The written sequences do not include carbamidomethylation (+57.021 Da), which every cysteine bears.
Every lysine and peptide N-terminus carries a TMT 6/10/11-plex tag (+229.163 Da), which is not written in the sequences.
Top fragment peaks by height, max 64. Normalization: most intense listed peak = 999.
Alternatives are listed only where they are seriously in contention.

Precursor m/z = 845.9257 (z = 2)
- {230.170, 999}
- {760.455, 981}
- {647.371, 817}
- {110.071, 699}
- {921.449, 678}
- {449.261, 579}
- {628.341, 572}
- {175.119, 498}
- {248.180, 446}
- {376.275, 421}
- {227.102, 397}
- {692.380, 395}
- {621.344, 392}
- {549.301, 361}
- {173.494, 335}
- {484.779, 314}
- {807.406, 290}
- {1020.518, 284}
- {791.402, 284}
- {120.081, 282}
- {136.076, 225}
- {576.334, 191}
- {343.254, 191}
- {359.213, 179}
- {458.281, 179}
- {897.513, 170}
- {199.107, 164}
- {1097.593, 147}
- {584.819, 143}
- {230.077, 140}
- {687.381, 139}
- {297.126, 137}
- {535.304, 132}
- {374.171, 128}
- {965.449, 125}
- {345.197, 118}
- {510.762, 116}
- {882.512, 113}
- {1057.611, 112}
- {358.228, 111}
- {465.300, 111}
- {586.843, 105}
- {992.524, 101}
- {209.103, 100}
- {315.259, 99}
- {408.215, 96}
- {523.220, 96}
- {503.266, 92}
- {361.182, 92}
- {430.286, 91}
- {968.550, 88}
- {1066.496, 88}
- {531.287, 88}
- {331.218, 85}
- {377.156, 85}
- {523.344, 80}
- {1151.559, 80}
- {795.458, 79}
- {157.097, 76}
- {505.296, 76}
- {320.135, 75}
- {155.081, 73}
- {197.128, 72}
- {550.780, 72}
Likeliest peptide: QFAAIHAEAPEFM (confidence 99%)
Elemental formula: C75[13C]4H116N17[15N]O21S | Bonds covered: 10 of 12 | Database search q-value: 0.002 | Measured neutral mass: 1689.837 Da | Peptide ends: one end was not made by the enzyme | Order taken from the database: P10-E11, F12-M13
Interpreted peaks:
y2 297.126
y4 523.220
b1 358.228
b2 505.296
b3 576.334
b4 647.371
b5 760.455
b6 897.513
b6^2 449.261
b7 968.550
b7^2 484.779
b8 1097.593
b8^2 549.301
b9^2 584.819
int. PEF 374.171
immonium H 110.071
immonium F 120.081
intact tag 230.170

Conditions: The sample was sourced from Sus scrofa domesticus. Digested with trypsin. Instrument: Orbitrap Fusion; fragmentation: HCD.